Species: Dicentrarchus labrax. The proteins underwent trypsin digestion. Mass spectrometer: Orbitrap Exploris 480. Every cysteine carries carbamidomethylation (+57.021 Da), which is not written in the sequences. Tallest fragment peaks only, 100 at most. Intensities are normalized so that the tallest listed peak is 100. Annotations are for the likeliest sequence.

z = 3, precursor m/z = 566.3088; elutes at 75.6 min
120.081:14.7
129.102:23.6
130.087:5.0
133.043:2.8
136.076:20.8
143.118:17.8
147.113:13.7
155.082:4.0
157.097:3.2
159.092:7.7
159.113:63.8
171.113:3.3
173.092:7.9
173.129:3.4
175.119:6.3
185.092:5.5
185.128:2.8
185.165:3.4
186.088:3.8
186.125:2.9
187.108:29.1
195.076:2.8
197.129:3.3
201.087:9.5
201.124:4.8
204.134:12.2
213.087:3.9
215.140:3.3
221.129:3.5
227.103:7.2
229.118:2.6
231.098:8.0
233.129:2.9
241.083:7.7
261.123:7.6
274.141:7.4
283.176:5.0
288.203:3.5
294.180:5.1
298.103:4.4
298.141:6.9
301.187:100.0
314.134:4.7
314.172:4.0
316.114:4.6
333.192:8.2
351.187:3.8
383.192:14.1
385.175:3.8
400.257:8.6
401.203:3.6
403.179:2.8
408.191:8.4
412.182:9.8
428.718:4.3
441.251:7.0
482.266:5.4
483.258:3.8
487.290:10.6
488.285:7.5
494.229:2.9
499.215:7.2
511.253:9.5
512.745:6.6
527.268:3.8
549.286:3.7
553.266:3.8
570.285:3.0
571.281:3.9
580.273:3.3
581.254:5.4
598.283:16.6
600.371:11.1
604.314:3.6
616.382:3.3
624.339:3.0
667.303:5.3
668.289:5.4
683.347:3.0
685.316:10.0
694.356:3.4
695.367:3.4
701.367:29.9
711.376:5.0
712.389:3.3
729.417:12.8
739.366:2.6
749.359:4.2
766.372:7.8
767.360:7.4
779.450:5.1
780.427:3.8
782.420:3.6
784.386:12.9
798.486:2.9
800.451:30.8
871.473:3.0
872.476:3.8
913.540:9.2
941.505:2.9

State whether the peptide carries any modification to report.
No reportable modification.

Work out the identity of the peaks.
y1 at 147.113, y2 at 204.134, y3 at 301.187, y4 at 400.257, y5 at 487.290, y6 at 600.371, y7 at 729.417, y8 at 800.451, y9 at 913.540, y14++ at 712.389, b2 at 187.108, b3 at 274.141, b6 at 571.281, b7 at 685.316, b8 at 784.386, y1-H2O at 129.102, y1-NH3 at 130.087, y2-H2O at 186.125, y3-H2O at 283.176, b6-H2O at 553.266, b7-H2O at 667.303, b7-NH3 at 668.289, b8-H2O at 766.372, b8-NH3 at 767.360, a2 at 159.113, int. PG at 155.082, int. SP-CO at 157.097, int. EA-CO at 173.092, int. LS-CO at 173.129, int. SP at 185.092, int. IA at 185.128, int. AN at 186.088, int. VP at 197.129, int. EA at 201.087, int. LS at 201.124, int. PE at 227.103, int. PEA at 298.141, int. SPE at 314.134, int. IAE at 314.172, int. SPEA at 385.175, int. AELS at 401.203, int. PEAN at 412.182, int. PEANV at 511.253, int. PEANVI at 624.339

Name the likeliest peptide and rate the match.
{"SVSPEANVIAELSVPGK": "near certain, 99%"}

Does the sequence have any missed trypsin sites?
No site was missed.

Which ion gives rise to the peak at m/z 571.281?
m/z: 571.281 | Ion: b6 | Description: the first 6 residues (SVSPEA), charge 1+